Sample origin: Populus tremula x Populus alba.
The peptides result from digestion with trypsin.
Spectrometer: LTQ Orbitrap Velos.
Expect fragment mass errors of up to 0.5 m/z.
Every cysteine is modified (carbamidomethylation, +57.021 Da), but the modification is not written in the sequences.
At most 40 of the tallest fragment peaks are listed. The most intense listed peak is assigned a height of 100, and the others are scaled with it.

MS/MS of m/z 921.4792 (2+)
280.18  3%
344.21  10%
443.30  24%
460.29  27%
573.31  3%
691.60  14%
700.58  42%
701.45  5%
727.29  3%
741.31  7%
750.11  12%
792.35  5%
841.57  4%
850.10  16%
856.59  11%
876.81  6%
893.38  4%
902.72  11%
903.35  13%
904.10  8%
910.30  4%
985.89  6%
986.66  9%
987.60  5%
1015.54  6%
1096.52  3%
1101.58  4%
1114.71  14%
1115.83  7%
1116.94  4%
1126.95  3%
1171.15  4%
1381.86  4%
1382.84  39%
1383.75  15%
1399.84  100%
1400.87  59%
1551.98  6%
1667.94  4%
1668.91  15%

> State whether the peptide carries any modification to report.
Yes. To report: acetylation on the N-terminus.

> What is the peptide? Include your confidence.
[Acetyl]-TTVVPTSEEDPALSVVR
Confidence in the match: firm

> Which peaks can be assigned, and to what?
[(460.29, "y4"), (573.31, "y5 +L"), (856.59, "y8 +DPA"), (1114.71, "y10 +EE"), (1399.84, "y13 +PTS"), (700.58, "y13++"), (750.11, "y14++ +V"), (850.10, "y16++ +TV"), (344.21, "b3 +[Acetyl]-TTV"), (443.30, "b4 +V"), (986.66, "b9"), (1101.58, "b10 +D"), (1382.84, "b13 +PAL"), (1667.94, "b16 +SVV"), (1096.52, "y10-H2O"), (1381.86, "y13-H2O"), (691.60, "y13-H2O++"), (987.60, "b9 isotope"), (1115.83, "y10 isotope"), (1383.75, "b13 isotope"), (1400.87, "y13 isotope")]

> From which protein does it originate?
Eukaryotic translation initiation factor 3 subunit M (POPTR_004G116700, A9PHS3, Populus trichocarpa), residues 2 to 18; it is shared, with other genes numbering 3.

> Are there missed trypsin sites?
None were missed.

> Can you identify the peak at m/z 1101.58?
The peak at m/z 1101.58 is the ion b10, which here means the first 10 residues (TTVVPTSEED), charge 1+.